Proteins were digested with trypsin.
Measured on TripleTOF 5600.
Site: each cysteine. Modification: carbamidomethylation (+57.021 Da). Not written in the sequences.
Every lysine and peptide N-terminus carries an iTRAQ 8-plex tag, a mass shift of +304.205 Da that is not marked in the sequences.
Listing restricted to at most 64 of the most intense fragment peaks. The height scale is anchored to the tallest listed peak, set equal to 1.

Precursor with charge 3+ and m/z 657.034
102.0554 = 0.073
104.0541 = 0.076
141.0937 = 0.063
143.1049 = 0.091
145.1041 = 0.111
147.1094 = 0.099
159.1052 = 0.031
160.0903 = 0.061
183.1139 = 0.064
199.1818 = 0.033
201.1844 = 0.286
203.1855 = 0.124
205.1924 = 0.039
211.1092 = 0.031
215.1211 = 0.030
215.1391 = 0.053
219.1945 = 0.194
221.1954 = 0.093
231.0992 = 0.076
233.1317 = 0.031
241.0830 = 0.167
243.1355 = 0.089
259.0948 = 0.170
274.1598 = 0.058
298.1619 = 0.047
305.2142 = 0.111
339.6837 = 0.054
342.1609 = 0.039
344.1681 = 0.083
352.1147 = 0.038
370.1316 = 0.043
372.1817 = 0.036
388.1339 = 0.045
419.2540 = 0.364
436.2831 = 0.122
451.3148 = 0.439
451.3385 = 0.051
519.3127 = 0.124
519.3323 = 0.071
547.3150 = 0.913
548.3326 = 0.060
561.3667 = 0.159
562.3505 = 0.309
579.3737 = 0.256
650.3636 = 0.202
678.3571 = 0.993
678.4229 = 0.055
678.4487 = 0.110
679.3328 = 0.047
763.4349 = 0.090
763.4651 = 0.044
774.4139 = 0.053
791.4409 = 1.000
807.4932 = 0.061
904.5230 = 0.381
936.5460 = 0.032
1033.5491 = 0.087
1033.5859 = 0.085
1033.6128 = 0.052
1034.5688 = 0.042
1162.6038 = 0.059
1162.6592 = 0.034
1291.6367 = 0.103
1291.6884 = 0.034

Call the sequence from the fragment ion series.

The precursor ion at m/z 657.034 carries charge 3+, so its neutral mass is 1968.080 Da.

y series, read from the C-terminus, starting from water plus a proton (19.018):
y1 451.3148: +432.2970 = K(+304.21)
y2 579.3737: +128.0589 = Q
y3 678.4487: +99.0750 = V
y4 807.4932: +129.0445 = E
y5 936.5460: +129.0528 = E
Remainder from the last y ion to MH+: 1032.54 = a gap (residues unknown)

b ladder (N-terminus first), start = proton (1.007):
b1 419.2540: +418.2467 = N with the terminal +304.21
b2 547.3150: +128.0610 = Q
b3 678.3571: +131.0421 = M
b4 791.4409: +113.0838 = L/I
b5 904.5230: +113.0821 = L/I
b6 1033.5491: +129.0261 = E
b7 1162.6038: +129.0547 = E
b8 1291.6367: +129.0329 = E
Gap from the last b ion to MH+ - H2O: 659.44 = a gap (residues unknown)

Spectrum assigned to NQMLIEEEVQK (calc. 1968.081 Da). The masses do not tell L from I, so that choice is not read from the ladders.

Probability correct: 99%
Fragment matches: 451.3148 is y1+ | 579.3737 is y2+ | 678.4487 is y3+ | 807.4932 is y4+ | 936.5460 is y5+ | 419.2540 is b1+ | 547.3150 is b2+ | 678.3571 is b3+ | 791.4409 is b4+ | 904.5230 is b5+ | 1033.5491 is b6+ | 1162.6038 is b7+ | 1291.6367 is b8+ | 561.3667 is y2-H2O+ | 562.3505 is y2-NH3+ | 774.4139 is b4-NH3+ | 519.3127 is a2+ | 650.3636 is a3+ | 215.1391 is IE-CO internal | 231.0992 is EE-CO internal | 241.0830 is EE-H2O internal | 243.1355 is IE internal | 259.0948 is EE internal | 388.1339 is EEE internal | 102.0554 is immonium E | 104.0541 is immonium M | 305.2142 is intact tag